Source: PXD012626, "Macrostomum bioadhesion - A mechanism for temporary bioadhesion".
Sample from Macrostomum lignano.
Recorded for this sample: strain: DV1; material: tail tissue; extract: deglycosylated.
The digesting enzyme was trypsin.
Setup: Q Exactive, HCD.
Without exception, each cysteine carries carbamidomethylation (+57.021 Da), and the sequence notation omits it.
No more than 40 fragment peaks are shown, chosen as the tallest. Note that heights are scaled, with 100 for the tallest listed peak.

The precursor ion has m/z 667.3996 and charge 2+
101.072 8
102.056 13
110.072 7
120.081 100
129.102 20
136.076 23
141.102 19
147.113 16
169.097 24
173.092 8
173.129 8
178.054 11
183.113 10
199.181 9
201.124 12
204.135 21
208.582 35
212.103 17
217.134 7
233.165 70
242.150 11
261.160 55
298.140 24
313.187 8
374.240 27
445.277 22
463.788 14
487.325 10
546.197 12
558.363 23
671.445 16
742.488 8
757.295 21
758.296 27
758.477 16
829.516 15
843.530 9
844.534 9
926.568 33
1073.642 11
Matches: {"FLFPASIALQVK": 0.99}
PTMs: none | Calculated mass: 1332.7806 Da | Explained intensity: 65% | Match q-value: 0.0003 | Neutral mass: 1332.785 Da | Residues the ladder does not order: F1-L2, Q10-V11
Fragment annotation:
147.11	y1 +K
374.24	y3 +QV
487.33	y4 +L
558.36	y5 +A
671.45	y6 +I
758.48	y7 +S
829.52	y8 +A
926.57	y9 +P
463.79	y9^2
1073.64	y10 +F
261.16	b2 +FL
129.10	y1-18
233.17	a2
141.10	int PA-28
169.10	int PA
173.13	int SI-28
183.11	int SI-18
201.12	int SI
242.15	int LQ
313.19	int ALQ
101.07	immonium Q
120.08	immonium F
Probable second peptide in the scan: SPSCNPNPAEVTALIAGLGK/3 at m/z 666.01, with y2 204.14, y5 445.28, b5 546.20, y8 742.49, b7 757.30, y9 843.53